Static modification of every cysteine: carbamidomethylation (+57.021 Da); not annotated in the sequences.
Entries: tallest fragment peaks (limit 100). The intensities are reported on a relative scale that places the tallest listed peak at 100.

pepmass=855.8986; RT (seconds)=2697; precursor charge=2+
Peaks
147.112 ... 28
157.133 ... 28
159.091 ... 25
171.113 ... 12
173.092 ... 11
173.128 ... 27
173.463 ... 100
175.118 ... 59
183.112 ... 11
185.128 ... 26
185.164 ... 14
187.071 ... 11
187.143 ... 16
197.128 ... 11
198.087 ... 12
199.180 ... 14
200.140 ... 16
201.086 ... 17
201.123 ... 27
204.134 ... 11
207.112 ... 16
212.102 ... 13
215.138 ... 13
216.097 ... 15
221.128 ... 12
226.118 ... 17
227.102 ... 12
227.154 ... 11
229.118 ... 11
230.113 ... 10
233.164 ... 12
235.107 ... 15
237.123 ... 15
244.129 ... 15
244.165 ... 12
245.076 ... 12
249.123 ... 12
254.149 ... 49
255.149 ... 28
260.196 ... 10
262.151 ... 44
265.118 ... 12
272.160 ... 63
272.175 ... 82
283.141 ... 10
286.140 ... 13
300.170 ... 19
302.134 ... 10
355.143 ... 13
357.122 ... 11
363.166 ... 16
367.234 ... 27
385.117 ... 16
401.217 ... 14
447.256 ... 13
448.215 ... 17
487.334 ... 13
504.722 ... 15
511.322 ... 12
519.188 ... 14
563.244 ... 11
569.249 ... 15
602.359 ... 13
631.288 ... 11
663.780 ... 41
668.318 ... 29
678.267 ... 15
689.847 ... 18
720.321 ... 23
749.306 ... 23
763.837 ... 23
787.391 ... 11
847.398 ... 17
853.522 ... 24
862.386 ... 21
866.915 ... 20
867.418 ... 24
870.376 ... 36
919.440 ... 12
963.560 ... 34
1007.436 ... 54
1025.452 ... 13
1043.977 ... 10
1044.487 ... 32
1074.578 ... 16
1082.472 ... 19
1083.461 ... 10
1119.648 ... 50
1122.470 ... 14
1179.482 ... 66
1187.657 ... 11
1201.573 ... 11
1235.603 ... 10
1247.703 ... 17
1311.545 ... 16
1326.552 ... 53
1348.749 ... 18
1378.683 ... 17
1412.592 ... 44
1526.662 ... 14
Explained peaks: 175.12 [y1 +R], 569.25 [y4 +YAC], 668.32 [y5 +V], 870.38 [y7 +SD], 1007.44 [y8 +H], 1122.47 [y9 +D], 1179.48 [y10 +G], 1326.55 [y11 +F], 663.78 [y11(2+)], 720.32 [y12(2+) +I], 1526.66 [y13 +S], 763.84 [y13(2+)], 185.13 [b2 +AL], 272.16 [b3 +S], 254.15 [b3-H2O], 367.23 [b4-H2O], 157.13 [a2], 244.17 [a3], 302.13 [internal SDV]
Peptide call: ALSIFGDHSDVYACR - high, 99%
Mods: only the fixed ones | Elemental formula: C74H111N21O24S | Calculated mass: 1709.7832 Da | Mass error: -0.3 ppm | Intensity explained: 30% | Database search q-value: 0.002 | Observed mass: 1709.783 Da | Cleavage: one end was not made by the enzyme

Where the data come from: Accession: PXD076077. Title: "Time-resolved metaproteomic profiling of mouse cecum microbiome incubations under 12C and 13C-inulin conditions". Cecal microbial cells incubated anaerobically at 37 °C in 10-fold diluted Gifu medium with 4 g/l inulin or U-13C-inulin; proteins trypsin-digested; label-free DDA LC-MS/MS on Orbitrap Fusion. Digestion protease: trypsin. The instrument in this experiment was Orbitrap Fusion; ions were fragmented by HCD.